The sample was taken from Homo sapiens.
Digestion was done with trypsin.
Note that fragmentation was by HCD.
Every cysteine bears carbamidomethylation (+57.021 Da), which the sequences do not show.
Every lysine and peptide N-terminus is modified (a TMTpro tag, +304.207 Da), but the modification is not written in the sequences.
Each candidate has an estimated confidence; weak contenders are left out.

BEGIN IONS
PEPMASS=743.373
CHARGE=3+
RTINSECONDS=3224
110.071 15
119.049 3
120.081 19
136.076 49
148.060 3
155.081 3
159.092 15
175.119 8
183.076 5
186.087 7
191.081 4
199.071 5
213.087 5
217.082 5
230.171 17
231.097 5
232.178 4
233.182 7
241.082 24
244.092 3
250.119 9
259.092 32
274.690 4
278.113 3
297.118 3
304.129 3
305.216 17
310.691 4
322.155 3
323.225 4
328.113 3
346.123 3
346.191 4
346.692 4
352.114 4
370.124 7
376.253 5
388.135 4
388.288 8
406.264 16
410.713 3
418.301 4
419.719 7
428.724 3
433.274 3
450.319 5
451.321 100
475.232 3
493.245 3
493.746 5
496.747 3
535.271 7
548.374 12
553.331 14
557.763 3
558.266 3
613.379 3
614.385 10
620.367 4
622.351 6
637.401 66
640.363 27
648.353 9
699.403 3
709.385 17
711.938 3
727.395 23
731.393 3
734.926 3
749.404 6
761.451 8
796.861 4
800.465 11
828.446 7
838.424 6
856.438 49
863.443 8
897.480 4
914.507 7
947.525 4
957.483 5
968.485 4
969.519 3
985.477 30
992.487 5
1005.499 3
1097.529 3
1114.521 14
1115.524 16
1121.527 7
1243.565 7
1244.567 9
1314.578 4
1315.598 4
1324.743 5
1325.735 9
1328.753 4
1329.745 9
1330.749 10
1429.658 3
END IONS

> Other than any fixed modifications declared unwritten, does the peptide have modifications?
No, none.

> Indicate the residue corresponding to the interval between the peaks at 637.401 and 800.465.
The spacing comes out at 163.064. That corresponds to tyrosine (Y), residue mass 163.063.

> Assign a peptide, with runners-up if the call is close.
1. TFSSEEEEANYWK (very high, 99%)

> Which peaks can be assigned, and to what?
120.08 → F immonium
136.08 → Y immonium
159.09 → W immonium
186.09 → int AN
199.07 → int SE-H2O
217.08 → int SE
231.10 → int EE-CO
241.08 → int EE-H2O
250.12 → int NY-CO
259.09 → int EE
278.11 → int NY
305.22 → cleaved tag
310.69 → y2-NH3^2
328.11 → int SEE-H2O
346.12 → int SEE
370.12 → int EEE-H2O
388.14 → int EEE
406.26 → b1
451.32 → y1
553.33 → b2
622.35 → b3-H2O
637.40 → y2
640.36 → b3
699.40 → a4
709.39 → b4-H2O
727.40 → b4
800.47 → y3
828.45 → a5
838.42 → b5-H2O
856.44 → b5
897.48 → y4-NH3
914.51 → y4
957.48 → a6
985.48 → b6
1114.52 → b7
1115.52 → b7 13C
1243.57 → b8
1244.57 → b8 13C